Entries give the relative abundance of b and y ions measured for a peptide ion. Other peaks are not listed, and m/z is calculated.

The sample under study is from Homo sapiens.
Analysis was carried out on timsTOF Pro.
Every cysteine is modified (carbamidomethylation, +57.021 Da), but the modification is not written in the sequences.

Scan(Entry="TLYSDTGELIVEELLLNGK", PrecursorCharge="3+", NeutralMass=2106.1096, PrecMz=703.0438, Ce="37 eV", mz=[204.134,318.177,431.261,580.261,657.429,681.309,713.911,786.472,867.373,915.515,980.457,1014.583,1127.667], i=[68,100,67,50,59,84,8,49,83,50,100,52,53], ion=["y2","y3","y4","b5","y6","b6","y13++","y7","b8","y8","b9","y9","y10"])

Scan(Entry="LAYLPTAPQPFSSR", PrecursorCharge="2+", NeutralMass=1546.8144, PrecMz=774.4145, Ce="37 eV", mz=[348.192,461.276,593.304,721.363,730.413,818.416,889.453,990.500,1087.553,1200.637], i=[100,72,63,50,26,86,38,44,59,38], ion=["b3","b4","y5","y6","b7","y7","y8","y9","y10","y11"])

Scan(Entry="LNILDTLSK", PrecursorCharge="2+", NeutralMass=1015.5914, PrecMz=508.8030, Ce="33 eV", mz=[347.229,448.277,563.304,670.377,676.388,789.472,903.515], i=[60,47,100,39,60,27,84], ion=["y3","y4","y5","b6","y6","y7","y8"])

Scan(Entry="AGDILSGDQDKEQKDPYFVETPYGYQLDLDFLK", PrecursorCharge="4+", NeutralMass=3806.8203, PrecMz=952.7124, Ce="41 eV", mz=[357.177,407.265,470.261,496.277,522.292,557.293,614.314,635.376,736.377,750.403,786.901,800.876,857.400,863.487,972.427,974.491,991.546,1004.468,1054.003,1056.022,1118.524,1154.609,1169.048,1211.631,1327.616,1409.148], i=[48,30,100,42,64,92,64,32,90,45,36,54,39,33,16,52,52,69,35,51,71,30,77,28,47,22], ion=["b4","y3","b5","y8++","y4","b6","b7","y5","y12++","y6","y13++","b15++","b9","y7","b10","y16++","y8","b18++","b19++","y17++","b20++","y9","b21++","y10","b24++","b25++"])

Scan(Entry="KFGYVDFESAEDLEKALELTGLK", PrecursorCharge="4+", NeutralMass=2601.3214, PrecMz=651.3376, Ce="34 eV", mz=[317.218,418.266,496.255,531.350,595.324,660.393,665.385,710.351,729.906,765.425,773.477,808.941,844.514,857.419,873.462,972.609,986.462,1036.497,1101.651,1144.531], i=[43,53,17,63,38,79,61,61,87,87,87,100,56,67,76,63,76,7,39,42], ion=["y3","y4","b4","y5","b5","y6","y12++","b6","y13++","y14++","y7","y15++","y8","b7","y16++","y9","b8","b18++","y10","b10"])

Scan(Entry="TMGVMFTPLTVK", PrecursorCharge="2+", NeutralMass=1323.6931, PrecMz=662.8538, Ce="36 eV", mz=[290.117,347.229,389.185,557.366,658.413,805.482,936.522,1035.591,1092.612], i=[64,100,51,86,73,35,86,6,57], ion=["b3","y3","b4","y5","y6","y7","y8","y9","y10"])

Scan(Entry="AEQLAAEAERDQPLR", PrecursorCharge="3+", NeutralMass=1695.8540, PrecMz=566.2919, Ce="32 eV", mz=[329.146,492.765,513.314,557.286,592.781,592.805,628.323,628.341,684.865,748.894,784.442,813.416,1184.602], i=[38,66,24,52,94,76,100,51,53,82,41,39,20], ion=["b3","y8++","y4","y9++","b11++","y10++","y11++","y5","y12++","y13++","y6","y14++","y10"])